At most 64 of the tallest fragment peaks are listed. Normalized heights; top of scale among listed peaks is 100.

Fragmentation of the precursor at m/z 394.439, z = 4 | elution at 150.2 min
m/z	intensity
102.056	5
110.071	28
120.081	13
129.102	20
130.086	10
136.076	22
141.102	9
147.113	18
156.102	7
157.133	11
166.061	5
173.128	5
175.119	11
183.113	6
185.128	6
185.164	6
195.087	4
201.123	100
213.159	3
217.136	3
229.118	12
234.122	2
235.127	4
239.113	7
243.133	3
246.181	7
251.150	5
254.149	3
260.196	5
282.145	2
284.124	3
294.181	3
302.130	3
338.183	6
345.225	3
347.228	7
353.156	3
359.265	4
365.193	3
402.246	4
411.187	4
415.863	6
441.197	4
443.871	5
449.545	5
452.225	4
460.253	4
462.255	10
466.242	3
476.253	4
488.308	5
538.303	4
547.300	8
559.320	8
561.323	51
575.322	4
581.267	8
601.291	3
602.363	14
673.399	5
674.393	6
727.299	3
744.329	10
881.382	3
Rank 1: DITHNIHYENYR (very high)
Modified residues: none; Chemical formula: C69H99N21O22; Intensity explained: 42%; Backbone bonds with an ion: 8 of 11; Precursor neutral mass: 1573.727 Da; Order not shown by the fragments: D1-I2, H4-N5, Y8-E9
Matched peaks: 201.123 -> a2+ | 110.071 -> Imm-H | 136.076 -> Imm-Y | 229.118 -> b2+ | 175.119 -> y1+ | 744.329 -> y5+ | 581.267 -> b5+ | 338.183 -> y2+ | 415.863 -> y9+++ | 449.545 -> y10+++ | 102.056 -> Imm-E | 441.197 -> y6++ | 452.225 -> y3+ | 353.156 -> THN internal | 881.382 -> y6+ | 365.193 -> HNI internal | 466.242 -> ITHN internal | 727.299 -> y5-NH3+

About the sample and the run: Taxonomy: Homo sapiens. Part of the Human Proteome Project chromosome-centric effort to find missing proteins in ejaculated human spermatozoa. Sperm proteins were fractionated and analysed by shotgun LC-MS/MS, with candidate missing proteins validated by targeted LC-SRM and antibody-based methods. The sample: material: ejaculated spermatozoa. Protein digestion was performed with trypsin. MS2 fragmentation method: HCD.